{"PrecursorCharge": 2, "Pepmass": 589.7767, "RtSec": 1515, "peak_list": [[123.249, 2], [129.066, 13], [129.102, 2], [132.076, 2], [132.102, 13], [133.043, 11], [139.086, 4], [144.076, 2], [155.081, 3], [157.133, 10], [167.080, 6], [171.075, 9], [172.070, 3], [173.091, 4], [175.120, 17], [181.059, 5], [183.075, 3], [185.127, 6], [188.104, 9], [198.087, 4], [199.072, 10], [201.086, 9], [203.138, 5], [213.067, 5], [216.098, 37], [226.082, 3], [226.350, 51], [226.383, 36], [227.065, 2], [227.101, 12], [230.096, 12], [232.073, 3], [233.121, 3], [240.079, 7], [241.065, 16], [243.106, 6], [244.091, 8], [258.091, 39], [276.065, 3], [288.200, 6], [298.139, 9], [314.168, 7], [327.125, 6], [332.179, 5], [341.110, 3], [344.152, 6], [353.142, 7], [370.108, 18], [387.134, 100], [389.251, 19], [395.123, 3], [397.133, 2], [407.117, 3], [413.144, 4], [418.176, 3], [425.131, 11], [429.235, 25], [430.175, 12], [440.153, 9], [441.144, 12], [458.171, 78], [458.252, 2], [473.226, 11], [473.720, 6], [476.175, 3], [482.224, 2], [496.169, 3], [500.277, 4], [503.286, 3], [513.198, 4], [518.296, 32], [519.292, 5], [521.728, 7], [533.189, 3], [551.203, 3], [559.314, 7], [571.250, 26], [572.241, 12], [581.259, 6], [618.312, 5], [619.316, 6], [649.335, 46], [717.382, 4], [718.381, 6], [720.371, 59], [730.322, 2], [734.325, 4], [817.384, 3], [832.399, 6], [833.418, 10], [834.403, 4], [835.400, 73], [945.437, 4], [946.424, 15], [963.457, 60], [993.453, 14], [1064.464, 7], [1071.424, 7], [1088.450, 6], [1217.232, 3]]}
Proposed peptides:
- TNQDAMETLR | 99%
Formula: C46H79N15O19S; Precursor mass error: -0.8 ppm; Intensity explained: 36%; Bond coverage: 8 of 9; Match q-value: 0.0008; From protein: Partitioning defective 3 homolog (PARD3, Q8TEW0); Protein positions: 654-663; Neutral mass: 1177.539 Da; Residues whose order the peaks leave open: T1-N2
Fragment matches:
y1: 175.120
y2: 288.200
y3: 389.251
y4: 518.296
y5: 649.335
y6: 720.371
y7: 835.400
y8: 963.457
b2: 216.098
b3: 344.152
y4-H2O: 500.277
y7-H2O: 817.384
y8-H2O: 945.437
y8-NH3: 946.424
y8-H2O++: 473.226
y8-NH3++: 473.720
b2-H2O: 198.087
b2-NH3: 199.072
b3-NH3: 327.125
b5-NH3: 513.198
a2: 188.104
p-NH3++: 581.259

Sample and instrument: organism=Homo sapiens. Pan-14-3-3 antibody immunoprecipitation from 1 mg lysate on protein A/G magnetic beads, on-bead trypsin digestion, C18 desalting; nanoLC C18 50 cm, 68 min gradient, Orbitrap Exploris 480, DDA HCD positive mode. The sample: strain: MCF7; material: cells; extract: pan-14-3-3 immunoprecipitation. Proteins were digested with trypsin. Instrument: Orbitrap Exploris 480 (fragmentation by HCD).